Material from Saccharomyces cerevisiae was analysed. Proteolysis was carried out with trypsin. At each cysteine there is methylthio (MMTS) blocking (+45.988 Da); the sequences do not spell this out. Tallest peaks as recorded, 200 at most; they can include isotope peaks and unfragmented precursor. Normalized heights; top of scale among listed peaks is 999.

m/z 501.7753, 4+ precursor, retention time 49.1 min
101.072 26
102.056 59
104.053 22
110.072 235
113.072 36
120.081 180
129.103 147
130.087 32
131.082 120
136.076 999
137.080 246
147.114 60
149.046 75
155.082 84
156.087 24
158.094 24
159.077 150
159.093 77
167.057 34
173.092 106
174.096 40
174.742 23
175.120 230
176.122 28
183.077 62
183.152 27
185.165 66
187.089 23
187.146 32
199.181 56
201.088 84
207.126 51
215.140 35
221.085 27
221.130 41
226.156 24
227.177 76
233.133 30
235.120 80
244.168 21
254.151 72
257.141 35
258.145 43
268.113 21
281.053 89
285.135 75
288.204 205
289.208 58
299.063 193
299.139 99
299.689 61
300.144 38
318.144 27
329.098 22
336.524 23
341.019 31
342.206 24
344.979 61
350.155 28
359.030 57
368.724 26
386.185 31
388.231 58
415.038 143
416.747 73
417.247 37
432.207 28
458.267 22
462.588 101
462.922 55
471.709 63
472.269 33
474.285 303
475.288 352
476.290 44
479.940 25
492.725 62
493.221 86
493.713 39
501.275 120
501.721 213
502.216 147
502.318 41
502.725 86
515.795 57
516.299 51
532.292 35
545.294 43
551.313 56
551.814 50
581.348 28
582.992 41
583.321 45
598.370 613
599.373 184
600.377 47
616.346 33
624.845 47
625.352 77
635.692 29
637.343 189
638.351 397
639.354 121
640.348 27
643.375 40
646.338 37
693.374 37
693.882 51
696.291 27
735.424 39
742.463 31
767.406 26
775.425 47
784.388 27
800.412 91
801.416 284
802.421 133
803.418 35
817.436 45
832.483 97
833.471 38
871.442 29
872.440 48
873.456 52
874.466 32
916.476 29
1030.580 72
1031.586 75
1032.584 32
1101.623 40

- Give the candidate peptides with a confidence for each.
  TGVLTFHFAPTPHPINVR
Probability correct: 0.99

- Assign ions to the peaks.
  110.072 = immonium H | 120.081 = immonium F | 131.082 = a2 | 158.094 = y1-NH3 | 159.077 = b2 | 175.120 = y1 | 176.122 = y1 isotope | 258.145 = b3 | 299.689 = y5 2+ | 386.185 = internal-TFH | 388.231 = y3 | 416.747 = y7 2+ | 417.247 = y7 2+ isotope | 432.207 = internal-FHF | 458.267 = y8-H2O 2+ | 462.588 = y12 3+ | 462.922 = y12 3+ isotope | 515.795 = y9 2+ | 516.299 = y9 2+ isotope | 545.294 = y14 3+ | 551.313 = y10 2+ | 551.814 = y10 2+ isotope | 581.348 = y5-NH3 | 582.992 = y15 3+ | 583.321 = y15 3+ isotope | 598.370 = y5 | 599.373 = y5 isotope | 600.377 = y5 2nd isotope | 624.845 = y11 2+ | 693.374 = y12 2+ | 693.882 = y12 2+ isotope | 735.424 = y6 | 817.436 = y14 2+ | 832.483 = y7 | 1030.580 = y9 | 1031.586 = y9 isotope | 1032.584 = y9 2nd isotope | 1101.623 = y10

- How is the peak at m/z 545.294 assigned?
  The annotation at m/z 545.294 is y14 3+, which stands for the last 14 residues (TFHFAPTPHPINVR), charge 3+.

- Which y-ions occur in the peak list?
  y1, y3, y5, y6, y7, y9, y10, y11, y12, y14 and y15.

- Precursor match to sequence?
  Compared with the calculated m/z (501.7758), the error amounts to -1.0 ppm.